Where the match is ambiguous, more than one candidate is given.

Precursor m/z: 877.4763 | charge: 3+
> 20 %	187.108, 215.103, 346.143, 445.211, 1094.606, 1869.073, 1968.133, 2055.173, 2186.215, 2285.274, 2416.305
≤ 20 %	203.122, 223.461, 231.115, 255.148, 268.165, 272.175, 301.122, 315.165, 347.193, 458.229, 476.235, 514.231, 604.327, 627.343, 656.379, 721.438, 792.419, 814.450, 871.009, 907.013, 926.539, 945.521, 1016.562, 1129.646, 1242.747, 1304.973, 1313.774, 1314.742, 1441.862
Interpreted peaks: y3+ +AEK (347.193), y4+ +E (476.235), y5+ +K (604.327), y8+ +EVL (945.521), y9+ +A (1016.562), y10+ +L (1129.646), y12+ +AL (1313.774), y13+ +K (1441.862), y13++ (721.438), y16++ +LAD (871.009), y18+ +GA (1869.073), y19+ +V (1968.133), y20+ +S (2055.173), y21+ +M (2186.215), y22+ +V (2285.274), y23+ +M (2416.305), b2+ +DV (215.103), b3+ +M (346.143), b4+ +V (445.211), y4-H2O+ (458.229), a2+ (187.108), int. VM-CO (203.122), int. VM (231.115), int. ADK (315.165)
Suggested sequence: DVMVMSVGALADKALLAEVLKEAEK
Confidence: 0.99
Alternative assignments: none close
Mods: none | Elemental formula: C115H200N28O37S2 | Calculated monoisotopic mass: 2629.4071 Da | Explained intensity: 87% | Bond coverage: 15 of 24 | Neutral mass: 2629.407 Da | Stretches of unproven order: D1-V2, G8-A9, L10-D12, A14-L15, E18-L20, A23-K25

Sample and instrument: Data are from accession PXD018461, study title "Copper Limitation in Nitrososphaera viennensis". The specimen is from Nitrososphaera viennensis EN76. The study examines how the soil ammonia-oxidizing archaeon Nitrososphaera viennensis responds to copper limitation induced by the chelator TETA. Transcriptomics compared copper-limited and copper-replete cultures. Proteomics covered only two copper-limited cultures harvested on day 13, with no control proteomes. Conditions of this sample: strain: EN76; material: cells; treatment: copper limitation (TETA chelator); time: 13 days; extract: TRIzol protein extract. Cleaved with trypsin. Note that the instrument was Q Exactive Plus. Fragments with a clear isotope pattern were recalculated as singly charged ions.